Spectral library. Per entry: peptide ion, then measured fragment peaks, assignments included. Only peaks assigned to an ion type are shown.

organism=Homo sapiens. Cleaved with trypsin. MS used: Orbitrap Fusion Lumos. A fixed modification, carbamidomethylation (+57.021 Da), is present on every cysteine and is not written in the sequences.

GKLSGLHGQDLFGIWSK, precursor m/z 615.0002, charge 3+
peak(1150.595, 202) y10;
peak(965.510, 88) y8;
peak(850.487, 80) y7;
peak(829.942, 499) y15^2 13C;
peak(829.442, 413) y15^2;
peak(820.934, 84) y15-NH3^2;
peak(820.445, 53) y15-H2O^2;
peak(773.401, 336) y14^2 13C;
peak(772.899, 294) y14^2;
peak(737.402, 143) y6;
peak(729.382, 97) y13^2;
peak(655.851, 73) b13^2;
peak(644.332, 196) y11^2;
peak(590.332, 169) y5;
peak(497.266, 97) b10^2;
peak(420.226, 269) y3;
peak(395.204, 59) internal SGLH;
peak(301.115, 59) internal GQD;
peak(299.208, 114) b3;
peak(281.198, 122) b3-H2O;
peak(234.146, 258) y2;
peak(216.136, 52) y2-H2O;
peak(201.124, 105) internal LS;
peak(186.124, 452) b2;
peak(173.129, 80) internal LS-CO;
peak(171.114, 95) internal GL;
peak(169.098, 97) b2-NH3;
peak(159.092, 253) Imm-W;
peak(147.113, 122) y1;
peak(141.103, 56) b3-H2O^2;
peak(130.087, 59) y1-NH3;
peak(129.103, 1000) y1-H2O;
peak(120.081, 105) Imm-F;
peak(110.072, 182) Imm-H;
peak(101.072, 58) Imm-Q
Est. probability: 0.99